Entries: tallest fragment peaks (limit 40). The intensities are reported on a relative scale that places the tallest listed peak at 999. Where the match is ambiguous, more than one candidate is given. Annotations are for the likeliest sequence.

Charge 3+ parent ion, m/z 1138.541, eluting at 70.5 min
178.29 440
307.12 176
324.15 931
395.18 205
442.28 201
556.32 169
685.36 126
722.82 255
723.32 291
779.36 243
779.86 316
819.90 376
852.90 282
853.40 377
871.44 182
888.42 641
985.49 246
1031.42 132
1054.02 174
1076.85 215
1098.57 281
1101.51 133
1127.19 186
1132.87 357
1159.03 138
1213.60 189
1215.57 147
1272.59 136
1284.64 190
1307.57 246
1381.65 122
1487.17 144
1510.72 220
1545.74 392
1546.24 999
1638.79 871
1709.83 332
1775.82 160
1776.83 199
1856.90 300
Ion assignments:
- 442.28: y4
- 556.32: y5
- 685.36: y6
- 871.44: y7
- 985.49: y8
- 1098.57: y9
- 1213.60: y10
- 1284.64: y11
- 1638.79: y14
- 819.90: y14(2+)
- 1709.83: y15
- 1856.90: y16
- 1054.02: y18(2+)
- 1545.74: y26(2+)
- 324.15: b2
- 395.18: b3
- 1031.42: b8
- 1307.57: b10
- 722.82: b11(2+)
- 779.36: b12(2+)
- 852.90: b13(2+)
- 1775.82: b14
- 888.42: b14(2+)
- 1132.87: parent-NH3(3+)
- 723.32: b11(2+) isotope
- 779.86: b12(2+) isotope
- 853.40: b13(2+) isotope
- 1546.24: y26(2+) isotope
- 1776.83: b14 isotope
Leading candidate: WHAESEQYYLHLFAPEQADLNWENPAVR
Est. probability: 99%
Modifications: none
Molecular formula: C157H217N41O46
Calculated mass: 3412.5901 Da
Bond coverage: 16 of 27
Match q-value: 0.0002
Organism: Escherichia coli
Neutral mass: 3412.601 Da

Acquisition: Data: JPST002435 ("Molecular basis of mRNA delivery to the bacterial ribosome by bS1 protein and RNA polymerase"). Species of origin: Escherichia coli. The sample: fraction: peptide SEC fraction 7. Proteolysis was carried out with trypsin. These are HCD spectra acquired on Orbitrap Fusion Lumos.